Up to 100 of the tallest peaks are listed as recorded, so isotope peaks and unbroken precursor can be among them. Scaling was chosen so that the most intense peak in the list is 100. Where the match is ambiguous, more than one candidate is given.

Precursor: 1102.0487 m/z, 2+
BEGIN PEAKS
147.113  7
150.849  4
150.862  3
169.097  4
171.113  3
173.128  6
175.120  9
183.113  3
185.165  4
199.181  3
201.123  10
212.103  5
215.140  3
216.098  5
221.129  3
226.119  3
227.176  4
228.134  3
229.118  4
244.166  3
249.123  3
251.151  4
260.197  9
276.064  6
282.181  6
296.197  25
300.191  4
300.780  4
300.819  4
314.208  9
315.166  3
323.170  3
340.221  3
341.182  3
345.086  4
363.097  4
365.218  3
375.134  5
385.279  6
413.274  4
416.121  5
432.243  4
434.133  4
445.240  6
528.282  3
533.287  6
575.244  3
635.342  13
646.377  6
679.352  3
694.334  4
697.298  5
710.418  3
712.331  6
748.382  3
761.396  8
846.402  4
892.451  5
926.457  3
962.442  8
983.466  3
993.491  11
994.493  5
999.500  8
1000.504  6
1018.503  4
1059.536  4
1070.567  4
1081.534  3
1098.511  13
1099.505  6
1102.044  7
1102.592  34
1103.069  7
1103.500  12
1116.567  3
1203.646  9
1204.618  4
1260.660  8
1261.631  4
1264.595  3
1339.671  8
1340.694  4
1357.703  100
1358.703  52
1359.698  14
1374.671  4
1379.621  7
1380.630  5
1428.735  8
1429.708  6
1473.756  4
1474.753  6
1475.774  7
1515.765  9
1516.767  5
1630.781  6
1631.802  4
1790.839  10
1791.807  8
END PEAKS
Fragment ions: 147.113 = y1 | 169.097 = internal-AP | 173.128 = a2 | 183.113 = b2-H2O | 201.123 = b2 | 215.140 = internal-IT | 226.119 = internal-APG | 229.118 = internal-DL | 260.197 = y2 | 276.064 = internal-C(cam)D | 282.181 = internal-SLV-H2O | 296.197 = b3-H2O | 300.191 = internal-SLV | 314.208 = b3 | 323.170 = internal-APGP | 345.086 = internal-C(cam)DS-H2O | 363.097 = internal-C(cam)DS | 365.218 = internal-PGPI | 375.134 = internal-VC(cam)D | 385.279 = a4 | 413.274 = b4 | 432.243 = y4 | 434.133 = internal-C(cam)DSA | 533.287 = y5 | 646.377 = y6 | 679.352 = y13^2+ | 761.396 = y7 | 846.402 = b8 | 892.451 = y8 | 993.491 = y9 | 994.493 = y9 isotope | 1203.646 = y11 | 1260.660 = y12 | 1339.671 = y13-H2O | 1340.694 = y13-NH3 | 1357.703 = y13 | 1358.703 = y13 isotope | 1359.698 = y13 2nd isotope | 1428.735 = y14 | 1515.765 = y15 | 1516.767 = y15 isotope | 1630.781 = y16 | 1790.839 = y17
Proposed sequence: LSLVC(cam)DSAPGPITMDLTGDLK [secure]
Modifications: carbamidomethylation on C5
Elemental formula: C94H159N23O33S2
Precursor error: -3.8 ppm
Share of listed intensity explained: 57%
Cleavages seen: 17 of 20
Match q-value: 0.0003
Species: Rattus norvegicus
Observed mass: 2202.083 Da
Stretches of unproven order: L1-S2, P11-I12, G18-D19

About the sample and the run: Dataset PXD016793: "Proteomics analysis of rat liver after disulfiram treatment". The sample under study is from Rattus norvegicus. The sample: strain: Sprague-Dawley; material: liver; treatment: disulfiram; dose: 100 mg/kg body weight; medium: standard diet; time: 12 weeks. Protein cleavage by trypsin. The peptide ions were fragmented by HCD; the mass spectrometer was Q Exactive.